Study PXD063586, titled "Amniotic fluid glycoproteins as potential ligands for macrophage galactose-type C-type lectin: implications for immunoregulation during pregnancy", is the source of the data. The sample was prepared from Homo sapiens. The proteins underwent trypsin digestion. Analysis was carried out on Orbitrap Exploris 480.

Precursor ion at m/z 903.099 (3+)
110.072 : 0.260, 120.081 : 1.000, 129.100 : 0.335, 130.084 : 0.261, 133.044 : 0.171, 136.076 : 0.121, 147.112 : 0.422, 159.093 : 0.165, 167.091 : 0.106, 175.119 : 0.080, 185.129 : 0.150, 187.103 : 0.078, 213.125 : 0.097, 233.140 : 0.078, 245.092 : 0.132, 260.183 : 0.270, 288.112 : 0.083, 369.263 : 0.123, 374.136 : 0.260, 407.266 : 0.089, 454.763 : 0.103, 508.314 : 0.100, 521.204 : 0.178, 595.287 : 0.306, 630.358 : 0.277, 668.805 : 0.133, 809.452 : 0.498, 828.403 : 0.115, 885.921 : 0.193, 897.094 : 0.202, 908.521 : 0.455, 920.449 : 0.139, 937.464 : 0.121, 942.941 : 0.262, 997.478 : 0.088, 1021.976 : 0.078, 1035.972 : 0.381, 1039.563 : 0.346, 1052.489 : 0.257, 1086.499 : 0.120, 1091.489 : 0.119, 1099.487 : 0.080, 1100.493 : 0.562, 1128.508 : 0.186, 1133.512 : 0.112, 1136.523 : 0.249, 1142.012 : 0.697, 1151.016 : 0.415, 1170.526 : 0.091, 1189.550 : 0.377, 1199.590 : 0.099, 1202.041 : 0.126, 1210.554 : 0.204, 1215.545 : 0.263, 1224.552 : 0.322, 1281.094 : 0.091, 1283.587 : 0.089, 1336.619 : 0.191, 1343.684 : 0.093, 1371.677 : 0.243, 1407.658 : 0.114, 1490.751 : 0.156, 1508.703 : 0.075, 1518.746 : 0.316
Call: LVRPEVDVMC[Carbamidomethyl]TAFHDNE[Carbamidomethyl]ETFLK - 80% / LVRPEVDVMC[Carbamidomethyl]TAFHDNEE[Carbamidomethyl]TFLK - 10%
The site of the modification is ambiguous.
Protein: Albumin (ALB, P02768)
Measured neutral mass: 2706.275 Da
Assigned peaks (best match):
110.072 : 0.260 = immonium H, 120.081 : 1.000 = immonium F, 129.100 : 0.335 = unassigned, 130.084 : 0.261 = unassigned, 133.044 : 0.171 = immonium C(cam), 136.076 : 0.121 = unassigned, 147.112 : 0.422 = y1, 159.093 : 0.165 = unassigned, 167.091 : 0.106 = unassigned, 175.119 : 0.080 = unassigned, 185.129 : 0.150 = unassigned, 187.103 : 0.078 = unassigned, 213.125 : 0.097 = unassigned, 233.140 : 0.078 = unassigned, 245.092 : 0.132 = unassigned, 260.183 : 0.270 = unassigned, 288.112 : 0.083 = unassigned, 369.263 : 0.123 = b3, 374.136 : 0.260 = unassigned, 407.266 : 0.089 = y3, 454.763 : 0.103 = b8 2+, 508.314 : 0.100 = y4, 521.204 : 0.178 = unassigned, 595.287 : 0.306 = unassigned, 630.358 : 0.277 = unassigned, 668.805 : 0.133 = unassigned, 809.452 : 0.498 = b7, 828.403 : 0.115 = b14 2+, 885.921 : 0.193 = b15 2+, 897.094 : 0.202 = precursor-H2O 3+, 908.521 : 0.455 = b8, 920.449 : 0.139 = unassigned, 937.464 : 0.121 = y7, 942.941 : 0.262 = b16 2+, 997.478 : 0.088 = unassigned, 1021.976 : 0.078 = unassigned, 1035.972 : 0.381 = b17 2+, 1039.563 : 0.346 = b9, 1052.489 : 0.257 = y8, 1086.499 : 0.120 = unassigned, 1091.489 : 0.119 = b18-H2O 2+, 1099.487 : 0.080 = unassigned, 1100.493 : 0.562 = b18 2+, 1128.508 : 0.186 = unassigned, 1133.512 : 0.112 = unassigned, 1136.523 : 0.249 = unassigned, 1142.012 : 0.697 = b19-H2O 2+, 1151.016 : 0.415 = b19 2+, 1170.526 : 0.091 = unassigned, 1189.550 : 0.377 = y9, 1199.590 : 0.099 = b10, 1202.041 : 0.126 = unassigned, 1210.554 : 0.204 = unassigned, 1215.545 : 0.263 = b20-H2O 2+, 1224.552 : 0.322 = b20 2+, 1281.094 : 0.091 = b21 2+, 1283.587 : 0.089 = unassigned, 1336.619 : 0.191 = y10, 1343.684 : 0.093 = a12, 1371.677 : 0.243 = b12, 1407.658 : 0.114 = y11, 1490.751 : 0.156 = a13, 1508.703 : 0.075 = y12, 1518.746 : 0.316 = b13